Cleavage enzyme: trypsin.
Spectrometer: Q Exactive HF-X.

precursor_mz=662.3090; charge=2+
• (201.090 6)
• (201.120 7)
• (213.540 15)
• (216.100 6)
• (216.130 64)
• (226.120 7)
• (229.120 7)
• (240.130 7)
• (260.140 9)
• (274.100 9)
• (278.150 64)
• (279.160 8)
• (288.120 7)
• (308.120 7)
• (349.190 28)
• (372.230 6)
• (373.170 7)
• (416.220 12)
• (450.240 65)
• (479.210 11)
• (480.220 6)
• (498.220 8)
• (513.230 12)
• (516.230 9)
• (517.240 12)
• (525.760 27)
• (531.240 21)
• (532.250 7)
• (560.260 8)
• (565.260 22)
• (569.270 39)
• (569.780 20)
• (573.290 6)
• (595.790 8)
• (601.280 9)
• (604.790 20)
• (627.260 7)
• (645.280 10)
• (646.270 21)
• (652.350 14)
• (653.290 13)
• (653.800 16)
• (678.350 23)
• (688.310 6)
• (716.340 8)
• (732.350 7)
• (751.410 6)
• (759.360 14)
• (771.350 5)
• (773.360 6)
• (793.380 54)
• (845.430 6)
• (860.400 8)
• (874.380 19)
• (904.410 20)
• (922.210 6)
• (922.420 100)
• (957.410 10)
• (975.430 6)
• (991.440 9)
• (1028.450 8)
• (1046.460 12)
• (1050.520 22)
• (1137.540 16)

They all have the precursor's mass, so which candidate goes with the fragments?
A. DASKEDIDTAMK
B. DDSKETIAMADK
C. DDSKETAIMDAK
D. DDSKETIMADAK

A fits best.

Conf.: very high, 99%
Fragment ions: {"229.120": "internal-DI", "260.140": "y2-H2O", "274.100": "b3", "278.150": "y2", "288.120": "internal-DTA", "349.190": "y3", "373.170": "internal-KED", "450.240": "y4", "479.210": "b9-H2O++", "513.230": "b5-H2O", "517.240": "y9-NH3++", "525.760": "y9++", "531.240": "b5", "560.260": "y10-H2O++", "565.260": "y5", "569.270": "y10++", "595.790": "y11-H2O++", "604.790": "y11++", "646.270": "b6", "653.800": "prec-NH3++", "678.350": "y6", "759.360": "b7", "793.380": "y7", "874.380": "b8", "904.410": "y8-H2O", "922.420": "y8", "957.410": "b9-H2O", "975.430": "b9", "1028.450": "b10-H2O", "1046.460": "b10", "1050.520": "y9", "1137.540": "y10"}